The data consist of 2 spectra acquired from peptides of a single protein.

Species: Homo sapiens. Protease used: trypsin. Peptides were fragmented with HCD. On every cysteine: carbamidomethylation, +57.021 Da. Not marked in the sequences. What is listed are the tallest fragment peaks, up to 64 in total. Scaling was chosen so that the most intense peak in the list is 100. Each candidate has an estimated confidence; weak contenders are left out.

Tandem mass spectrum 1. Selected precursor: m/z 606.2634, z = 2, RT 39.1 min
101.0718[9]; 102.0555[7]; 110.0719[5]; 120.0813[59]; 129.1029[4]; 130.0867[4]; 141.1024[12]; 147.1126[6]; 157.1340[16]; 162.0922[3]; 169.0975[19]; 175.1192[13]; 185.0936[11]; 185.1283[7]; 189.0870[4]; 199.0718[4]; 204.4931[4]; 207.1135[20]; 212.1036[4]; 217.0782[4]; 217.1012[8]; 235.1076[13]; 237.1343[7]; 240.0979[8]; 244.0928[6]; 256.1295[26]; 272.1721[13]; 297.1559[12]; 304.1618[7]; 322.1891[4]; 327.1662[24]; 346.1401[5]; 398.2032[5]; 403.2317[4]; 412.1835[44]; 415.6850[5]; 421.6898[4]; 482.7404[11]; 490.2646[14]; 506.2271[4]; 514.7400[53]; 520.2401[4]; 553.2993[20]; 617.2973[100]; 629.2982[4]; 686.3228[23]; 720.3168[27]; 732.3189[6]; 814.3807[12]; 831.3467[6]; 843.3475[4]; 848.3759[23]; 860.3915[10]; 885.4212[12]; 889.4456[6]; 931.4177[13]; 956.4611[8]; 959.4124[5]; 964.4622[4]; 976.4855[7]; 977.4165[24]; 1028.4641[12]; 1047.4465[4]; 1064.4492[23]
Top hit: FSEQDDSVER
Est. probability: 99%
Alternative assignments: none in contention
Annotated peaks: 101.07 = Q immonium, 102.06 = E immonium, 120.08 = F immonium, 175.12 = y1, 207.11 = a2, 235.11 = b2, 304.16 = y2, 346.14 = b3-H2O, 403.23 = y3, 415.69 = y7-H2O^2, 490.26 = y4, 720.32 = y6, 831.35 = y7-NH3, 848.38 = y7, 959.41 = y8-H2O, 977.42 = y8, 1064.45 = y9

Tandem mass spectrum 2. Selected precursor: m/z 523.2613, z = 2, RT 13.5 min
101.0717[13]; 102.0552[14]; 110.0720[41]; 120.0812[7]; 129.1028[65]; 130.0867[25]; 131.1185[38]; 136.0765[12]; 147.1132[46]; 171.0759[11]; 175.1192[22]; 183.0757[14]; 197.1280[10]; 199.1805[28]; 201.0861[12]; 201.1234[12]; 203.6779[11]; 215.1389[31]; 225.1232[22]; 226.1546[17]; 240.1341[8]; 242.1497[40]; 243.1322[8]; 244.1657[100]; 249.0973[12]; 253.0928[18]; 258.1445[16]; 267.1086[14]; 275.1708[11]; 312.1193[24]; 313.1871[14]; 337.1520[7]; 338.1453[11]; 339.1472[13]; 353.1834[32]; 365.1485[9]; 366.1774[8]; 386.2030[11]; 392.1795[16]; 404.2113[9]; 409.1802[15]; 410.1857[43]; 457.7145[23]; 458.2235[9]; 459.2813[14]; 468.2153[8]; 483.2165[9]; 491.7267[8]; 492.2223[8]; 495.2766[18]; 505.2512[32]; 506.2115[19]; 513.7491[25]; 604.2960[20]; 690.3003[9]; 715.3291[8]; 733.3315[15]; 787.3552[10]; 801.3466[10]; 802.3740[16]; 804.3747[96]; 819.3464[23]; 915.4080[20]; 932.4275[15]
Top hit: LQAEAEEQK
Est. probability: 99%
Alternative assignments: none in contention
Annotated peaks: 101.07 = Q immonium, 102.06 = E immonium, 129.10 = y1-H2O, 130.09 = y1-NH3, 147.11 = y1, 225.12 = b2-NH3, 242.15 = b2, 258.14 = y2-NH3, 275.17 = y2, 313.19 = b3, 386.20 = y3-H2O, 404.21 = y3, 457.71 = y8-H2O^2, 604.30 = y5, 715.33 = y6-H2O, 733.33 = y6, 787.36 = y7-NH3, 804.37 = y7, 915.41 = y8-NH3, 932.43 = y8

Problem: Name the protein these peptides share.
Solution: LIM domain only protein 7 (LMO7, Q8WWI1).